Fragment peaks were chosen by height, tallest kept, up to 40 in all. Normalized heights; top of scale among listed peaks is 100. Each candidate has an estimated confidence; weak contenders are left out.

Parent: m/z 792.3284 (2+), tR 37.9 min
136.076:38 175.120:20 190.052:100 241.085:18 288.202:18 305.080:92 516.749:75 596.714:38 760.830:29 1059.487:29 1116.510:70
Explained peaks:
- y1, 175.120
- y2, 288.202
- y9, 1059.487
- y10, 1116.510
- b1, 190.052
- b2, 305.080
- imm. Y, 136.076
Putative peptide: (ac)-M(ox)DYGGGFEDHELR
Match confidence: 99%
Mods: acetylation on the N-terminus and oxidation on M1
Precursor error: +4.1 ppm
Matched intensity: 70%
Protein match: Maternal DNA replication licensing factor mcm3 (mmcm3, P49739)
Protein's organism: Xenopus laevis
Measured neutral mass: 1582.642 Da

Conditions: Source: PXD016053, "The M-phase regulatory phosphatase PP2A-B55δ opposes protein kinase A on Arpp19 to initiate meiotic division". Derived from Xenopus laevis. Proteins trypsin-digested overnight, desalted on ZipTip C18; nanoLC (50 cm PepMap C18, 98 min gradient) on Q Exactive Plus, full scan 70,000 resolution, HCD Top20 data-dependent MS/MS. The proteins had been digested by trypsin. Instrument: Q Exactive Plus.